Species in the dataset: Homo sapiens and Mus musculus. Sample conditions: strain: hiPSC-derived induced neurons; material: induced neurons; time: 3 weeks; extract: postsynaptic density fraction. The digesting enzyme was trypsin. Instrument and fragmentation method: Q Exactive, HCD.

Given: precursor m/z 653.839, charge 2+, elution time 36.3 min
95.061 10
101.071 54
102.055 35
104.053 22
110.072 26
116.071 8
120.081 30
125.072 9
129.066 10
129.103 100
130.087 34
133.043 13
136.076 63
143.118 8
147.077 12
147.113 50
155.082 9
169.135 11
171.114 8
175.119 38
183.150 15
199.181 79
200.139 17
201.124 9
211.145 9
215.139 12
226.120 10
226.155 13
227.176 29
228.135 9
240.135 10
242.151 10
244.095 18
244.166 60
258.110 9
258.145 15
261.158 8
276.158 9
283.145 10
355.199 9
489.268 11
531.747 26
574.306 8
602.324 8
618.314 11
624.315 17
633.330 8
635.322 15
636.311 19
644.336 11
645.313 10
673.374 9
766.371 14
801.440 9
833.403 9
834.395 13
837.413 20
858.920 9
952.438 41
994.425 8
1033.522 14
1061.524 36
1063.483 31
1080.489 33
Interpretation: LLQDANYNVEK, near certain
Molecular formula: C57H91N15O20; Theoretical neutral mass: 1305.6565 Da; Cleavages seen: 7 of 10; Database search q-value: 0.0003
Annotation:
* 129.103 = y1-H2O
* 199.181 = a2
* 136.076 = immonium Y
* 101.071 = immonium Q
* 147.113 = y1
* 952.438 = y8
* 102.055 = immonium E
* 130.087 = y1-NH3
* 1080.489 = y9
* 227.176 = b2
* 531.747 = y9-H2O^2
* 837.413 = y7
* 258.145 = y2-H2O
* 766.371 = y6
* 489.268 = y4
* 276.158 = y2